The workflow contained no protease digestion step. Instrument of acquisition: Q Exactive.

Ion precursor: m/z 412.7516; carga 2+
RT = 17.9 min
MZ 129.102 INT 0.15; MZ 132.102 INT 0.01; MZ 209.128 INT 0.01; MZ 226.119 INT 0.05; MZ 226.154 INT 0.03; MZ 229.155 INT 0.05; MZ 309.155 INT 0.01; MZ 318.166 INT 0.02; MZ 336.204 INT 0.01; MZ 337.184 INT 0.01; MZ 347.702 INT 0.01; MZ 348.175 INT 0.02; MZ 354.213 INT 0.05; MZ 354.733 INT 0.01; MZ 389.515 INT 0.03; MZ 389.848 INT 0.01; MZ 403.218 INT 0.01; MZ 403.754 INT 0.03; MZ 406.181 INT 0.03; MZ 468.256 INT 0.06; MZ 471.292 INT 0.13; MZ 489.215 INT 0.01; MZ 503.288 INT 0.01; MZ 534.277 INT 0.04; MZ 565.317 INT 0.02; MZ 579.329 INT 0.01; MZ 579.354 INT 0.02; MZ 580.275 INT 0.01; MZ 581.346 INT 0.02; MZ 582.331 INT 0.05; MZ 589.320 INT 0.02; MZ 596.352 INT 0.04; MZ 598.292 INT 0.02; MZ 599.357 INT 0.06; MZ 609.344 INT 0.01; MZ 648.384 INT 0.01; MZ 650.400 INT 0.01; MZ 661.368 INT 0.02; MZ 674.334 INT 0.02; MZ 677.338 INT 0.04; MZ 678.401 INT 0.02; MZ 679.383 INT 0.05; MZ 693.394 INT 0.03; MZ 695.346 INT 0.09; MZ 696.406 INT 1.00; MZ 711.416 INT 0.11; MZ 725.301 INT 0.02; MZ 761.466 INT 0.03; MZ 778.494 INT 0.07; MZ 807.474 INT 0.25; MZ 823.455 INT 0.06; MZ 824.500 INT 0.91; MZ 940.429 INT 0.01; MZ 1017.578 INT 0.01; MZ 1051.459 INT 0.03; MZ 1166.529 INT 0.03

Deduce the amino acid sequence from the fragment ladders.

The precursor, m/z 412.7516 with charge state 2+, has neutral mass 823.489 Da.

The y series goes from the C-terminus, and its starting value is water plus a proton (19.018):
y1 132.102: +113.084 = L/I
y2 229.155: +97.053 = P
y 471.292: +242.137 = maybe E + L/I, or K + N; order not shown
y 599.357: +128.065 = Q
y 696.406: +97.049 = P
Gap from the last y ion to MH+: 128.09 = K

b series read N-terminus first; origin at a proton (1.007):
b2 226.154: +225.147 = maybe K + P; order not shown
b3 354.213: +128.059 = Q
b 596.352: +242.139 = maybe E + L/I, or K + N; order not shown
The gap from the last b ion to the whole peptide (MH+, less water) is 210.13, which corresponds to maybe L/I + P; order not shown

Result: KPQ{242.139}PL, incomplete where a mass is shown. Each L may be isoleucine.

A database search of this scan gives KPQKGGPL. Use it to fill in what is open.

242.139 Da is KGG, whose residues add up to 242.138.
The peptide's calculated mass is 823.492 Da.

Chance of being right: 99%
Fragment matches: y1 (132.102) | b2-NH3 (209.128) | PQ internal (226.119) | b2 (226.154) | y2 (229.155) | b3-H2O (336.204) | b3-NH3 (337.184) | b3 (354.213) | PQKGG internal (468.256) | y5 (471.292) | b6-NH3 (579.329) | b6 (596.352) | y6 (599.357) | y7-NH3 (679.383) | y7 (696.406) | parent (824.500)